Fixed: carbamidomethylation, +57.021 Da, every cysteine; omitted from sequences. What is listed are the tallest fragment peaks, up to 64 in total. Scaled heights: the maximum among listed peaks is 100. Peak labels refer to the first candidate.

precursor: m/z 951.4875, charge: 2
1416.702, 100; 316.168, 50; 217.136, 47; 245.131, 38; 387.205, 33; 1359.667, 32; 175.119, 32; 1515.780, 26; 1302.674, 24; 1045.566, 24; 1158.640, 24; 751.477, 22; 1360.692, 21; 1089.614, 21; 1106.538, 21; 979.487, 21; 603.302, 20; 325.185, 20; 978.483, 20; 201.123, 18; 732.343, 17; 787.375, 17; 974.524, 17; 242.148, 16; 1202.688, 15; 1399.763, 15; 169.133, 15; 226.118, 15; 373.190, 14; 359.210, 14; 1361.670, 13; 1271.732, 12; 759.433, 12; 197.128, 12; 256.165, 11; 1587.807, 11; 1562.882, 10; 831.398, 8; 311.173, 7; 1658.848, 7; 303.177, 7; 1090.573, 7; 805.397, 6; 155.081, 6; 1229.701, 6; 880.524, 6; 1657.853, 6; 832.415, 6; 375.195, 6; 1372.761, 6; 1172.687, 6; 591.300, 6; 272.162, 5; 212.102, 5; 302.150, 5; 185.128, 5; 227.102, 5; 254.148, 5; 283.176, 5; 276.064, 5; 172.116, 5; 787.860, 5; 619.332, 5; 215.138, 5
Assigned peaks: y1 175.119, y2 303.177, y4 603.302, y5 732.343, y6 831.398, y7 978.483, y8 1106.538, y10 1302.674, y11 1359.667, y12 1416.702, y13 1515.780, y15 1657.853, b2 245.131, b3 316.168, b4 387.205, a2 217.136, a4 359.210, int(GP) 155.081, int(PV-CO) 169.133, int(IA) 185.128, int(PV) 197.128, int(GGP) 212.102, int(AAV) 242.148, int(GPV) 254.148, int(IAA) 256.165, int(VGGP) 311.173, int(PVQ) 325.185, y7 M+1 979.487, y15 M+1 1658.848
Candidates:
  MIAAVGGPVQFVENWQR - 0.99
Modified residues: none; Calculated monoisotopic mass: 1900.9618 Da; Matched intensity: 62%; Bonds covered: 13 of 16; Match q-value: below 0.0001; Protein: Thymidine phosphorylase (deoA, Q5LPB9); Protein positions: 312-328; Observed mass: 1900.960 Da; Order taken from the database: M1-I2, P8-V9, N14-W15

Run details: Species in the dataset: Alteromonas macleodii and Ruegeria pomeroyi DSS-3. Sample details: strain: DSS-3; material: cells; medium: acetate. Cleaved with trypsin. Analysis was carried out on Orbitrap Fusion.